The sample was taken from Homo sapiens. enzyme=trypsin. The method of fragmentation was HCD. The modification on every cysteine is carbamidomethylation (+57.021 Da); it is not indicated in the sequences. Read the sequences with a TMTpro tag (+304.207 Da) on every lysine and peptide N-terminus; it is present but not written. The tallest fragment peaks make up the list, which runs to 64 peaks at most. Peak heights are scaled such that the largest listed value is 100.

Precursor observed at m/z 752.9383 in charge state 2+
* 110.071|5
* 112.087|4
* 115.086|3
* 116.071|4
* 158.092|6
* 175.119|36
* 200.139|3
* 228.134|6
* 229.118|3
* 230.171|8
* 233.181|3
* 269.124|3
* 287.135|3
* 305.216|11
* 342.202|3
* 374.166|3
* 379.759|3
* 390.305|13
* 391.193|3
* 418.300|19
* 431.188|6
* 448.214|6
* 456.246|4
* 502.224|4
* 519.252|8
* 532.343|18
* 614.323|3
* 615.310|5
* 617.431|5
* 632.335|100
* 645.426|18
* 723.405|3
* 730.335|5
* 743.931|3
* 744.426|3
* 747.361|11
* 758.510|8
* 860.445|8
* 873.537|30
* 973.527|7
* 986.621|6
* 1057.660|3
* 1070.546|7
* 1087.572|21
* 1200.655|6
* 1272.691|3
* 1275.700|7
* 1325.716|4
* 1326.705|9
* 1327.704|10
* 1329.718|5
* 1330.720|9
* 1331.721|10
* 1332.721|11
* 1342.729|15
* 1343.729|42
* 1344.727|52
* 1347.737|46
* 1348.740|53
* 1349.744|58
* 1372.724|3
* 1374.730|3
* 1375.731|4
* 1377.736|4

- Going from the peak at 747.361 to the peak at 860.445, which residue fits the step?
  The peaks are 113.084 apart, matching leucine or isoleucine (L/I) with residue mass 113.084.

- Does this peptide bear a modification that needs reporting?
  No reportable modification.

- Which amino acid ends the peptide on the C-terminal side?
  Residue: arginine (R).

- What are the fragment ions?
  {"112.087": "immonium R-NH3", "158.092": "y1-NH3", "175.119": "y1", "200.139": "NL-CO internal", "228.134": "NL internal", "229.118": "ID internal", "287.135": "y2-NH3", "305.216": "whole tag", "342.202": "LID internal", "374.166": "y3-NH3", "390.305": "a1", "391.193": "y3", "418.300": "b1", "431.188": "y4-NH3", "448.214": "y4", "456.246": "NLID internal", "502.224": "y5-NH3", "519.252": "y5", "532.343": "b2", "614.323": "y6-H2O", "615.310": "y6-NH3", "617.431": "a3", "632.335": "y6", "645.426": "b3", "730.335": "y7-NH3", "743.931": "precursor-H2O++", "744.426": "precursor-NH3++", "747.361": "y7", "758.510": "b4", "860.445": "y8", "873.537": "b5", "973.527": "y9", "986.621": "b6", "1057.660": "b7", "1070.546": "y10-NH3", "1087.572": "y10"}

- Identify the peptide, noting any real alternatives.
  1) INLIDLAGSER [99%]

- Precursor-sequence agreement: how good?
  m/z (calc) = 752.9364; error = +2.6 ppm.